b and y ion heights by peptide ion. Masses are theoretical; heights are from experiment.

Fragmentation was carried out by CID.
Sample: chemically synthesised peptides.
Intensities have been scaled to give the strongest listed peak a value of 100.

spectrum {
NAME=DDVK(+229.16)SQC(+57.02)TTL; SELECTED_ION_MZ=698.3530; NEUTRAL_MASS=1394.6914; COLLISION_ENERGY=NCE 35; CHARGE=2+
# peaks
> 233.150 (3) "y2"
> 330.130 (2) "b3"
> 334.197 (4) "y3"
> 387.713 (1) "b5 2+"
> 451.743 (4) "b6 2+"
> 494.228 (20) "y4"
> 531.758 (16) "b7 2+"
> 533.792 (8) "y7 2+"
> 582.282 (34) "b8 2+"
> 583.326 (16) "y8 2+"
> 622.286 (6) "y5"
> 632.806 (100) "b9 2+"
> 640.840 (4) "y9 2+"
> 687.387 (53) "b4"
> 709.319 (10) "y6"
> 774.419 (9) "b5"
> 902.478 (38) "b6"
> 1062.509 (23) "b7"
> 1066.576 (8) "y7"
> 1163.556 (15) "b8"
> 1165.645 (2) "y8"
}

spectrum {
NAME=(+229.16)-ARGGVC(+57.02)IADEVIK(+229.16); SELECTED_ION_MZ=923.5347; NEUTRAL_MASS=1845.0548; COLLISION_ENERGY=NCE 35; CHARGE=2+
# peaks
> 376.276 (25) "y1"
> 415.729 (5) "b6 2+"
> 457.308 (4) "b2"
> 489.360 (15) "y2"
> 507.789 (2) "b8 2+"
> 565.303 (8) "b9 2+"
> 588.428 (10) "y3"
> 629.824 (11) "b10 2+"
> 670.420 (6) "b5"
> 679.358 (8) "b11 2+"
> 717.471 (73) "y4"
> 735.900 (4) "b12 2+"
> 773.435 (3) "y12 2+"
> 830.450 (2) "b6"
> 832.498 (7) "y5"
> 903.535 (7) "y6"
> 943.534 (2) "b7"
> 1014.572 (5) "b8"
> 1016.619 (3) "y7"
> 1129.599 (100) "b9"
> 1176.650 (3) "y8"
> 1258.641 (14) "b10"
> 1332.740 (2) "y10"
> 1357.710 (9) "b11"
> 1389.761 (8) "y11"
> 1470.794 (17) "b12"
}

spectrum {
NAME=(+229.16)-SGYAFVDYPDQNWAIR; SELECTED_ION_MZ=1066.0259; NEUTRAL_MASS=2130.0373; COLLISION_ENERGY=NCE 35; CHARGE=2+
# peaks
> 317.202 (4) "b1"
> 359.240 (2) "y3"
> 374.224 (4) "b2"
> 537.287 (10) "b3"
> 545.319 (2) "y4"
> 608.324 (19) "b4"
> 639.299 (3) "y10 2+"
> 688.833 (3) "y11 2+"
> 755.393 (20) "b5"
> 762.367 (4) "y12 2+"
> 787.421 (55) "y6"
> 854.461 (12) "b6"
> 902.448 (9) "y7"
> 907.928 (1) "y15 2+"
> 969.488 (100) "b7"
> 999.501 (42) "y8"
> 1132.551 (14) "b8"
> 1162.564 (72) "y9"
> 1229.604 (1) "b9"
> 1277.591 (18) "y10"
> 1344.631 (25) "b10"
> 1376.659 (16) "y11"
> 1523.728 (8) "y12"
> 1586.732 (3) "b12"
> 1594.765 (5) "y13"
> 1757.828 (2) "y14"
> 1772.812 (4) "b13"
> 1814.850 (2) "y15"
> 1843.849 (1) "b14"
> 1956.933 (4) "b15"
}

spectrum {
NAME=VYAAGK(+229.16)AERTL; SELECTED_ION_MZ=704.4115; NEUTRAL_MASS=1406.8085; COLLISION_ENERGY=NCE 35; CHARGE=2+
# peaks
> 263.139 (14) "b2"
> 334.176 (11) "b3"
> 389.251 (27) "y3"
> 405.213 (4) "b4"
> 410.250 (1) "b6 2+"
> 445.768 (1) "b7 2+"
> 462.235 (4) "b5"
> 473.798 (15) "y6 2+"
> 502.309 (29) "y7 2+"
> 510.290 (8) "b8 2+"
> 518.293 (14) "y4"
> 537.827 (27) "y8 2+"
> 573.346 (92) "y9 2+"
> 588.340 (91) "b9 2+"
> 589.330 (31) "y5"
> 638.864 (94) "b10 2+"
> 654.877 (100) "y10 2+"
> 819.493 (22) "b6"
> 890.530 (11) "b7"
> 946.588 (5) "y6"
> 1003.610 (24) "y7"
> 1019.572 (36) "b8"
> 1074.647 (23) "y8"
> 1145.684 (18) "y9"
> 1308.747 (1) "y10"
}

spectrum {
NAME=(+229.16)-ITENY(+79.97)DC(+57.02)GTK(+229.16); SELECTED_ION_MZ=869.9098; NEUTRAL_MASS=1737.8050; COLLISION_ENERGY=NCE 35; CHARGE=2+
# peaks
> 343.254 (28) "b1"
> 376.276 (36) "y1"
> 444.302 (11) "b2"
> 477.323 (11) "y2"
> 534.345 (14) "y3"
> 573.345 (26) "b3"
> 583.741 (3) "y7 2+"
> 687.387 (10) "b4"
> 694.376 (100) "y4"
> 698.786 (7) "y9 2+"
> 809.402 (29) "y5"
> 930.417 (15) "b5"
> 1045.444 (84) "b6"
> 1052.432 (14) "y6"
> 1166.475 (16) "y7"
> 1205.475 (8) "b7"
> 1262.496 (6) "b8"
> 1295.518 (3) "y8"
> 1363.544 (4) "b9"
> 1396.565 (44) "y9"
}

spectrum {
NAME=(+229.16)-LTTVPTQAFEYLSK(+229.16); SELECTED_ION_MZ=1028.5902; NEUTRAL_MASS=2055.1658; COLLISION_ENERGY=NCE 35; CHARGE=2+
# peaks
> 343.254 (8) "b1"
> 376.276 (5) "y1"
> 444.302 (9) "b2"
> 463.308 (8) "y2"
> 545.350 (30) "b3"
> 576.392 (6) "y3"
> 644.418 (40) "b4"
> 706.885 (2) "y10 2+"
> 739.455 (12) "y4"
> 741.471 (1) "b5"
> 842.518 (2) "b6"
> 868.498 (5) "y5"
> 970.577 (4) "b7"
> 1015.566 (7) "y6"
> 1041.614 (3) "b8"
> 1086.603 (8) "y7"
> 1188.683 (3) "b9"
> 1214.662 (3) "y8"
> 1315.710 (2) "y9"
> 1317.725 (7) "b10"
> 1412.762 (100) "y10"
> 1480.788 (3) "b11"
> 1511.831 (8) "y11"
> 1593.873 (4) "b12"
> 1612.878 (6) "y12"
> 1680.905 (2) "b13"
> 1713.926 (7) "y13"
}

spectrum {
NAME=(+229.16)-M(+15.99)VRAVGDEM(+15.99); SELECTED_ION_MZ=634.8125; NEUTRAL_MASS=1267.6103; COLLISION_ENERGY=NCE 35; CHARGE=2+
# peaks
> 295.096 (2) "y2"
> 377.206 (3) "b1"
> 401.744 (3) "b5 2+"
> 410.123 (1) "y3"
> 430.255 (1) "b6 2+"
> 467.144 (1) "y4"
> 487.768 (100) "b7 2+"
> 552.289 (27) "b8 2+"
> 566.213 (2) "y5"
> 793.351 (2) "y7"
> 802.481 (2) "b5"
> 859.502 (2) "b6"
> 892.419 (2) "y8"
> 974.529 (3) "b7"
> 1103.572 (2) "b8"
}

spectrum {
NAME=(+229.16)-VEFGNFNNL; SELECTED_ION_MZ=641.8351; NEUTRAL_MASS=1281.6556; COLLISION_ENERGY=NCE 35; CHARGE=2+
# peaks
> 246.145 (19) "y2"
> 329.239 (19) "b1"
> 360.188 (25) "y3"
> 458.281 (75) "b2"
> 507.256 (25) "y4"
> 605.350 (44) "b3"
> 621.299 (12) "y5"
> 662.371 (19) "b4"
> 678.321 (12) "y6"
> 776.414 (75) "b5"
> 825.389 (31) "y7"
> 923.482 (100) "b6"
> 954.432 (12) "y8"
> 1037.525 (69) "b7"
}

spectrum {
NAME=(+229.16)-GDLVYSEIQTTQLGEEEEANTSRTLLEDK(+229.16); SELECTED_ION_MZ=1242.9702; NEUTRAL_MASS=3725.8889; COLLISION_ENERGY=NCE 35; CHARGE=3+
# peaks
> 376.276 (16) "y1"
> 402.219 (21) "b2"
> 491.303 (7) "y2"
> 515.303 (12) "b3"
> 552.335 (1) "y7 2+"
> 595.851 (2) "y8 2+"
> 614.371 (23) "b4"
> 620.345 (4) "y3"
> 646.375 (2) "y9 2+"
> 733.429 (4) "y4"
> 738.915 (20) "y11 2+"
> 777.434 (12) "b5"
> 803.436 (7) "y12 2+"
> 846.513 (7) "y5"
> 864.466 (9) "b6"
> 867.957 (13) "y13 2+"
> 932.479 (12) "y14 2+"
> 947.561 (6) "y6"
> 993.509 (21) "b7"
> 997.000 (2) "y15 2+"
> 1025.510 (18) "y16 2+"
> 1082.053 (10) "y17 2+"
> 1103.662 (4) "y7"
> 1106.593 (28) "b8"
> 1146.082 (2) "y18 2+"
> 1190.694 (14) "y8"
> 1196.606 (7) "y19 2+"
> 1234.652 (3) "b9"
> 1247.130 (2) "y20 2+"
> 1291.742 (2) "y9"
> 1311.159 (12) "y21 2+"
> 1335.699 (7) "b10"
> 1367.701 (22) "y22 2+"
> 1390.675 (6) "b23 2+"
> 1405.785 (5) "y10"
> 1432.222 (12) "y23 2+"
> 1436.747 (4) "b11"
> 1475.738 (21) "y24 2+"
> 1476.822 (23) "y11"
> 1497.741 (2) "b25 2+"
> 1554.283 (9) "b26 2+"
> 1557.270 (11) "y25 2+"
> 1564.806 (8) "b12"
> 1605.865 (6) "y12"
> 1606.804 (6) "y26 2+"
> 1618.804 (23) "b27 2+"
> 1663.346 (36) "y27 2+"
> 1676.318 (100) "b28 2+"
> 1677.890 (99) "b13"
> 1720.859 (3) "y28 2+"
> 1734.907 (4) "y13"
> 1863.954 (8) "y14"
> 1992.996 (5) "y15"
}

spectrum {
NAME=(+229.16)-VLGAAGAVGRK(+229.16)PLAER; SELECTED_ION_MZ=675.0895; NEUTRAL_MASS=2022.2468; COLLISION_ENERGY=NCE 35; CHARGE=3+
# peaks
> 329.239 (20) "b1"
> 442.323 (10) "b2"
> 471.800 (4) "y6 2+"
> 499.344 (6) "b3"
> 541.338 (14) "b10 2+"
> 549.851 (4) "y7 2+"
> 570.381 (6) "b4"
> 578.362 (4) "y8 2+"
> 585.336 (12) "y5"
> 627.896 (4) "y9 2+"
> 641.418 (12) "b5"
> 663.414 (35) "y10 2+"
> 691.925 (4) "y11 2+"
> 698.440 (6) "b6"
> 719.967 (14) "b11 2+"
> 727.444 (6) "y12 2+"
> 762.962 (8) "y13 2+"
> 768.493 (2) "b12 2+"
> 769.477 (8) "b7"
> 791.473 (20) "y14 2+"
> 825.035 (6) "b13 2+"
> 848.015 (94) "y15 2+"
> 860.554 (12) "b14 2+"
> 868.545 (4) "b8"
> 925.075 (76) "b15 2+"
> 925.567 (100) "b9"
> 942.593 (8) "y6"
}

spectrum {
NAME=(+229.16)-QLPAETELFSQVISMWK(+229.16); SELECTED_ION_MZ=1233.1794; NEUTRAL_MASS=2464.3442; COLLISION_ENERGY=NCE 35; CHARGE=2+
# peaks
> 358.229 (19) "b1"
> 376.276 (13) "y1"
> 471.313 (53) "b2"
> 562.355 (33) "y2"
> 568.366 (3) "b3"
> 639.403 (10) "b4"
> 693.396 (21) "y3"
> 734.415 (1) "y10 2+"
> 768.445 (30) "b5"
> 780.428 (69) "y4"
> 869.493 (13) "b6"
> 893.512 (41) "y5"
> 913.982 (1) "y13 2+"
> 992.580 (30) "y6"
> 998.027 (8) "y15 2+"
> 998.536 (43) "b7"
> 1054.569 (5) "y16 2+"
> 1111.620 (44) "b8"
> 1120.639 (22) "y7"
> 1207.671 (45) "y8"
> 1258.688 (30) "b9"
> 1345.720 (13) "b10"
> 1354.739 (50) "y9"
> 1467.823 (33) "y10"
> 1473.779 (18) "b11"
> 1572.847 (35) "b12"
> 1596.866 (16) "y11"
> 1685.931 (38) "b13"
> 1697.913 (37) "y12"
> 1772.963 (12) "b14"
> 1826.956 (11) "y13"
> 1897.993 (3) "y14"
> 1904.004 (6) "b15"
> 1995.046 (100) "y15"
}

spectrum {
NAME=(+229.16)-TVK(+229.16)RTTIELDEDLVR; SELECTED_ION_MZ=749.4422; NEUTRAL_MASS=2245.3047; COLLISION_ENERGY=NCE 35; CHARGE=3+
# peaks
> 387.271 (24) "y3"
> 472.326 (2) "b4 2+"
> 502.298 (8) "y4"
> 551.293 (2) "y9 2+"
> 573.374 (4) "b6 2+"
> 629.916 (2) "b7 2+"
> 631.341 (29) "y5"
> 694.437 (17) "b8 2+"
> 730.391 (4) "y12 2+"
> 750.979 (1) "b9 2+"
> 808.493 (75) "b10 2+"
> 859.452 (9) "y7"
> 873.014 (12) "b11 2+"
> 909.020 (6) "y13 2+"
> 930.528 (100) "b12 2+"
> 958.554 (3) "y14 2+"
> 987.070 (17) "b13 2+"
> 988.495 (7) "y8"
> 1036.604 (24) "b14 2+"
> 1044.693 (16) "b5"
> 1101.579 (2) "y9"
> 1202.626 (1) "y10"
> 1303.674 (1) "y11"
}

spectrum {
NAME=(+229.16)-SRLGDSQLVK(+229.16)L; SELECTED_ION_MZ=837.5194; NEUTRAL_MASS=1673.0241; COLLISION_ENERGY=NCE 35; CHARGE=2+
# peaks
> 473.303 (3) "b2"
> 489.360 (11) "y2"
> 543.809 (1) "b8 2+"
> 586.387 (1) "b3"
> 588.428 (5) "y3"
> 593.343 (1) "b9 2+"
> 643.409 (2) "b4"
> 679.422 (1) "y10 2+"
> 701.512 (4) "y4"
> 758.436 (100) "b5"
> 771.972 (41) "b10 2+"
> 829.571 (12) "y5"
> 916.603 (82) "y6"
> 973.526 (2) "b7"
> 1031.630 (1) "y7"
> 1086.610 (2) "b8"
> 1088.651 (3) "y8"
> 1185.679 (9) "b9"
> 1201.735 (4) "y9"
}

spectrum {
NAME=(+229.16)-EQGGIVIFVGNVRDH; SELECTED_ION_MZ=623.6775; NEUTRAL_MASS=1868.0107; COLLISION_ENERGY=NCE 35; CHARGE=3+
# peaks
> 271.104 (2) "y2"
> 320.662 (1) "y5 2+"
> 349.172 (6) "y6 2+"
> 359.213 (1) "b1"
> 398.707 (12) "y7 2+"
> 427.205 (10) "y3"
> 472.241 (20) "y8 2+"
> 487.271 (3) "b2"
> 526.273 (7) "y4"
> 528.783 (17) "y9 2+"
> 544.293 (1) "b3"
> 578.317 (10) "y10 2+"
> 601.314 (43) "b4"
> 640.316 (16) "y5"
> 691.881 (1) "y13 2+"
> 697.338 (100) "y6"
> 714.398 (54) "b5"
> 755.910 (1) "y14 2+"
> 796.406 (44) "y7"
> 799.964 (15) "b13 2+"
> 813.467 (81) "b6"
> 857.478 (41) "b14 2+"
> 926.551 (50) "b7"
> 943.474 (37) "y8"
> 1056.558 (9) "y9"
> 1073.619 (12) "b8"
> 1172.688 (1) "b9"
}